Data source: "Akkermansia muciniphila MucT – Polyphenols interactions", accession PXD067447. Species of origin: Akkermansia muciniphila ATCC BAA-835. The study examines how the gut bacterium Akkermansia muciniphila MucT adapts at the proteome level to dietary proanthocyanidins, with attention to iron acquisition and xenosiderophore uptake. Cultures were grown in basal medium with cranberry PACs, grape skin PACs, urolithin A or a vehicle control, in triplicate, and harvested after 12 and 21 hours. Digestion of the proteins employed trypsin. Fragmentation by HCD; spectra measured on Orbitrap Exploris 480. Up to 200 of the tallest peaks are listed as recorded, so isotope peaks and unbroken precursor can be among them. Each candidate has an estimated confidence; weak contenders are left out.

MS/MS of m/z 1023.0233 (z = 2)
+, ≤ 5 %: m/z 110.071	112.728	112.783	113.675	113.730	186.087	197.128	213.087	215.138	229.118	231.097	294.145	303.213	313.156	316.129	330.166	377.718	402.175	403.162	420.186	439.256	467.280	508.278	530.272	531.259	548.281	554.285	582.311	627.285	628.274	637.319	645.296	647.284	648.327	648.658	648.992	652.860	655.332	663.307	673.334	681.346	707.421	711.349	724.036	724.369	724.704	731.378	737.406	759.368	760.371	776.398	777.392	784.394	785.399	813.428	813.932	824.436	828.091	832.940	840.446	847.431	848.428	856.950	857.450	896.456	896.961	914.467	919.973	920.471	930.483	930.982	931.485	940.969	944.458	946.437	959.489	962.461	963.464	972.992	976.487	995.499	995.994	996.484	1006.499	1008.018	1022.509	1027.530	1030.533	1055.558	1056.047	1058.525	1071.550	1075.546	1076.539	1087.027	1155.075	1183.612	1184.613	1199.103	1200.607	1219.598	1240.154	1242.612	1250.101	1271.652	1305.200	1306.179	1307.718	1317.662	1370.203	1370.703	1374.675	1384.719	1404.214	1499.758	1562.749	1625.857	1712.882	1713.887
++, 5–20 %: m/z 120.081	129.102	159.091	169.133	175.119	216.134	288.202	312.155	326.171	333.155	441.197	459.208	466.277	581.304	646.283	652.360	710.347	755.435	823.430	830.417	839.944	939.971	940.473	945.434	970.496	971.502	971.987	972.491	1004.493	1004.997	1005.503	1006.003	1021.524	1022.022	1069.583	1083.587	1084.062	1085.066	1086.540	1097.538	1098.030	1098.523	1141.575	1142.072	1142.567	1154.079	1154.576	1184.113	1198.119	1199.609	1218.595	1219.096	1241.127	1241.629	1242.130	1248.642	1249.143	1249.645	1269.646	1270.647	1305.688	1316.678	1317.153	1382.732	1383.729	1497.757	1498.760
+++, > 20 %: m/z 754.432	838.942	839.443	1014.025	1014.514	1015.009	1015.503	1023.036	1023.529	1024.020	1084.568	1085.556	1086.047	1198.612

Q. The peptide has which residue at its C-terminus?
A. R = arginine.

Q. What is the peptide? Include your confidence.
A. QGFSKDLADLFLEDYKR
Assignment confidence: confident

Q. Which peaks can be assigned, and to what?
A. 120.081 (imm(F)); 175.119 (y1); 186.087 (b2); 216.134 (internal SK); 229.118 (internal DL); 303.213 (y2); 316.129 (b3-NH3); 333.155 (b3); 402.175 (b4-H2O); 403.162 (b4-NH3); 420.186 (b4); 466.277 (y3); 467.280 (y3 M+1); 530.272 (b5-H2O); 531.259 (b5-NH3); 548.281 (b5); 581.304 (y4); 582.311 (y4 M+1); 645.296 (b6-H2O); 646.283 (b6-NH3); 647.284 (b6-NH3 M+1); 663.307 (b6); 710.347 (y5); 711.349 (y5 M+1); 759.368 (b7-NH3); 760.371 (b7-NH3 M+1); 776.398 (b7); 813.428 (y13(2+)); 813.932 (y13(2+) M+1); 823.430 (y6); 824.436 (y6 M+1); 847.431 (b8); 848.428 (b8 M+1); 856.950 (y14(2+)); 857.450 (y14(2+) M+1); 930.483 (y15(2+)); 930.982 (y15(2+) M+1); 931.485 (y15(2+) M+2); 944.458 (b9-H2O); 945.434 (b9-NH3); 946.437 (b9-NH3 M+1); 962.461 (b9); 963.464 (b9 M+1); 970.496 (y7); 971.502 (y7 M+1); 1014.025 (precursor-H2O(2+)); 1014.514 (precursor-NH3(2+)); 1015.009 (precursor-NH3(2+) M+1); 1015.503 (precursor-NH3(2+) M+2); 1058.525 (b10-NH3); 1075.546 (b10); 1083.587 (y8); 1198.612 (y9); 1199.609 (y9 M+1); 1200.607 (y9 M+2); 1269.646 (y10); 1270.647 (y10 M+1); 1271.652 (y10 M+2); 1382.732 (y11); 1383.729 (y11 M+1); 1497.757 (y12); 1498.760 (y12 M+1); 1499.758 (y12 M+2); 1562.749 (b14-NH3); 1625.857 (y13); 1712.882 (y14); 1713.887 (y14 M+1)